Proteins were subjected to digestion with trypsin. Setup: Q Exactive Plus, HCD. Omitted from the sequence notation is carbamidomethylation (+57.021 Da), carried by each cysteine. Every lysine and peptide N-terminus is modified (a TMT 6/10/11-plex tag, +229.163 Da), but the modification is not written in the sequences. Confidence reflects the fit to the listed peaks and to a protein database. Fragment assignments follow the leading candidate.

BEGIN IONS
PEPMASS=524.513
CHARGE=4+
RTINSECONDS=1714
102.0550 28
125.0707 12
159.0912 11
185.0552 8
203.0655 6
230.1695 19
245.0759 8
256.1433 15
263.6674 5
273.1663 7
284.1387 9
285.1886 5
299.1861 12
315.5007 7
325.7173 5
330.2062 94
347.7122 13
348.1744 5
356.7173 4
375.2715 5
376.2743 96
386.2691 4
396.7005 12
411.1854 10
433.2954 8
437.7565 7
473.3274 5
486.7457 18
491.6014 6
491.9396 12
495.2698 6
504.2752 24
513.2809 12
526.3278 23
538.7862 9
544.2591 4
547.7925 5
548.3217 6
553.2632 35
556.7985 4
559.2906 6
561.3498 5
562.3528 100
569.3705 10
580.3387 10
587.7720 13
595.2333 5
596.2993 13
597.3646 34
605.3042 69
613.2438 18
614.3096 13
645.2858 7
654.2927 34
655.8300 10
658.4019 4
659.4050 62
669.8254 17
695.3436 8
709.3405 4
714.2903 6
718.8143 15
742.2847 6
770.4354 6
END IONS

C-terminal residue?
K, lysine.

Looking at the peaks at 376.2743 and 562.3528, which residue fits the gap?
Difference 186.0785, in line with tryptophan (W) (residue mass 186.0793).

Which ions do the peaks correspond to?
376.2743 -> y1 +K, 562.3528 -> y2 +W, 659.4050 -> y3 +P, 330.2062 -> y3++, 386.2691 -> b1 +R, 695.3436 -> b4 +AS[+79.9663]A, 348.1744 -> b4++, 396.7005 -> b5++ +P, 553.2632 -> b8++ +PTD, 654.2927 -> b10++ +SD, 718.8143 -> b11++ +E, 273.1663 -> y2-NH3++, 770.4354 -> y4-H2O, 526.3278 -> b3-H3PO4, 263.6674 -> b3-H3PO4++, 597.3646 -> b4-H3PO4, 299.1861 -> b4-H3PO4++, 347.7122 -> b5-H3PO4++, 486.7457 -> b7-H2O++, 504.2752 -> b8-H3PO4++, 544.2591 -> b8-H2O++, 547.7925 -> b9-H3PO4++, 587.7720 -> b9-H2O++, 605.3042 -> b10-H3PO4++, 645.2858 -> b10-H2O++, 669.8254 -> b11-H3PO4++, 185.0552 -> internal-DS-H2O, 203.0655 -> internal-DS, 245.0759 -> internal-DE, 256.1433 -> internal-PW-CO, 284.1387 -> internal-PW, 411.1854 -> internal-PPTD, 613.2438 -> internal-PPTDSD, 102.0550 -> immonium E, 159.0912 -> immonium W, 230.1695 -> tag ion

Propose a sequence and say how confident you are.
RAS[+79.9663]APPTDSDEPWK
Match probability: 99%

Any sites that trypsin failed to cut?
Yes, 1; the enzyme did not cut after R1.

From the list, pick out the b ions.
b1, b4, b5, b8, b10 and b11.